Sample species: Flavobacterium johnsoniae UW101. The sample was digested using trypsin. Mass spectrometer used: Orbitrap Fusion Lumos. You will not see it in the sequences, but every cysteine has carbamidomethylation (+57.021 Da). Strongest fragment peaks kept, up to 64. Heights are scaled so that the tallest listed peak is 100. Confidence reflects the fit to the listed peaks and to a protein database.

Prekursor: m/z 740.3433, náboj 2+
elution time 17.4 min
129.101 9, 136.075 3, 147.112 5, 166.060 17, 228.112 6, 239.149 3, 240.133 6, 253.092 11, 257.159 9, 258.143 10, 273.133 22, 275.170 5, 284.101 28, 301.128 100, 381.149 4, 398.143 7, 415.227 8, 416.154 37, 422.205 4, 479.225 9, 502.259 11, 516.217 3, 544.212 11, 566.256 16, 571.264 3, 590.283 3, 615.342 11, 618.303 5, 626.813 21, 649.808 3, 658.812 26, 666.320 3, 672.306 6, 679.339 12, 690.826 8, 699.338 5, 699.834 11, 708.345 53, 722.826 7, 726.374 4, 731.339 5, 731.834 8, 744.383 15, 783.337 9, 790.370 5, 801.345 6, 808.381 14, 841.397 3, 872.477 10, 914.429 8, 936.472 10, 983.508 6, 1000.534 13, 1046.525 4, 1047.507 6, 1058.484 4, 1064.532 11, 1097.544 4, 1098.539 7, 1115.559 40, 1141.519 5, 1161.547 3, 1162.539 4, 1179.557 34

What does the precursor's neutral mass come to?
With 1.00728 as the proton mass, (m/z − 1.00728) × 2 = 1478.672 Da.

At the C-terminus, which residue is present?
Lysine, symbol K.

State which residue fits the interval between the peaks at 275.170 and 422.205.
Measured gap 147.035 versus residue mass 147.035: a match to methionine (M) with oxidation.

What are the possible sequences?
YHDQKELSGM[+15.9949]QK, 0.99

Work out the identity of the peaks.
147.112: y1
275.170: y2
422.205: y3
479.225: y4
566.256: y5
679.339: y6
808.381: y7
936.472: y8
1064.532: y9
1179.557: y10
590.283: y10++
658.812: y11++
301.128: b2
416.154: b3
544.212: b4
672.306: b5
801.345: b6
914.429: b7
1058.484: b9
129.101: y1-H2O
257.159: y2-H2O
258.143: y2-NH3
415.227: y4-CH4SO
502.259: y5-CH4SO
615.342: y6-CH4SO
744.383: y7-CH4SO
790.370: y7-H2O
872.477: y8-CH4SO
1000.534: y9-CH4SO
1046.525: y9-H2O
1047.507: y9-NH3
1115.559: y10-CH4SO
1161.547: y10-H2O
1162.539: y10-NH3
626.813: y11-CH4SO++
649.808: y11-H2O++
398.143: b3-H2O
783.337: b6-H2O
1141.519: b10-CH4SO
273.133: a2
516.217: a4
708.345: p-CH4SO++
731.339: p-H2O++
731.834: p-NH3++
253.092: int(HD)
381.149: int(HDQ)
136.075: immonium Y

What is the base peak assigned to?
That peak, m/z 301.128, is b2: the first 2 residues (YH), charge 1+.

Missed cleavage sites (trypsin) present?
1 skipped, after K5.

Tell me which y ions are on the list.
y1, y2, y3, y4, y5, y6, y7, y8, y9, y10 and y11.